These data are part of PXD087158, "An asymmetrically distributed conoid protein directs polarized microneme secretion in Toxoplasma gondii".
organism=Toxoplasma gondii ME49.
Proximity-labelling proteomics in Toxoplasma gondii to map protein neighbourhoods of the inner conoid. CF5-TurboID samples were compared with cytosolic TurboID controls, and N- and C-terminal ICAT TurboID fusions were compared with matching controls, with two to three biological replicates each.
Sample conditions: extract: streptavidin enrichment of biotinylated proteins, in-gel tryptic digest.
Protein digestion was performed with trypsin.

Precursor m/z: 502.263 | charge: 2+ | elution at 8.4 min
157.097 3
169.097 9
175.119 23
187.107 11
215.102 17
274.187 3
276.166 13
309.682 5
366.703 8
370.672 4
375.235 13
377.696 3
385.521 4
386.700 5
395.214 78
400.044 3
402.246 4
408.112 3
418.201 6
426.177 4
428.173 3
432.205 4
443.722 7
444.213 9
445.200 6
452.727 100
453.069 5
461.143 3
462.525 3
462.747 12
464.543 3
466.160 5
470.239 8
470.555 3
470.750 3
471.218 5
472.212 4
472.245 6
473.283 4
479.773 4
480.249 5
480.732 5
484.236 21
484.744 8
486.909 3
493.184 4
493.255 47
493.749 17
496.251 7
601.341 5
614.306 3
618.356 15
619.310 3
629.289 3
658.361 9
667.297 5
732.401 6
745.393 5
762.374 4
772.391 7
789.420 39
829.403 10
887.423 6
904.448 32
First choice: VDGNDKVTR
Match confidence: secure, 99%
Calculated monoisotopic mass: 1002.5094 Da | Protein match: Ribosomal-ubiquitin protein RPS27A (RPS27A, A0A125YIT7) | Position in protein: 108-116 | Neutral mass: 1002.511 Da | Order not fixed by the main ion series: D5-K6
Explained peaks: 452.727 (y8^2), 395.214 (y7^2), 493.255 (precursor-H2O^2), 789.420 (y7), 904.448 (y8), 175.119 (y1), 493.749 (precursor-NH3^2), 215.102 (b2), 618.356 (y5), 375.235 (y3), 276.166 (y2), 187.107 (a2), 829.403 (b8), 444.213 (y8-NH3^2), 366.703 (y6^2), 772.391 (y7-NH3), 443.722 (y8-H2O^2), 732.401 (y6), 887.423 (y8-NH3), 386.700 (y7-NH3^2), 309.682 (y5^2), 629.289 (b6)